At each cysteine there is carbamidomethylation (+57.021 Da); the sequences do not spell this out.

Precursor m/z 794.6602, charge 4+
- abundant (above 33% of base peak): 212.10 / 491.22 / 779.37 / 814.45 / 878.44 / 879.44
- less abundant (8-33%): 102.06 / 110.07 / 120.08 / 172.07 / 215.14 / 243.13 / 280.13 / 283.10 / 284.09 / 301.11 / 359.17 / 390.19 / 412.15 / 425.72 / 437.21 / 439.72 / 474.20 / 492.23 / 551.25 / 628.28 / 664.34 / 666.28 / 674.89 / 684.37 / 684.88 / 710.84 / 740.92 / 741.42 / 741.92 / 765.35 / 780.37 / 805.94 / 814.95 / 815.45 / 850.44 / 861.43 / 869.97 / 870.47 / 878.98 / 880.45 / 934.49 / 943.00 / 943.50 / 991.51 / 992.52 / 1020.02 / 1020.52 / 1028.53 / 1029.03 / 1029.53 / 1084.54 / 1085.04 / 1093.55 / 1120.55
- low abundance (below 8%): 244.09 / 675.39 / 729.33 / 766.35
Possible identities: no reliable match

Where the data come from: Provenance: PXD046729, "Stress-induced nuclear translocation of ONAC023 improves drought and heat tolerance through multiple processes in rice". Source organism: Oryza sativa. Recorded for this sample: strain: Zhonghua 11 (japonica); material: seedlings; extract: anti-FLAG immunoprecipitation, in-gel trypsin digest. Tandem mass spectra were obtained on LTQ Orbitrap Velos. Expect fragment mass errors of up to 0.5 m/z.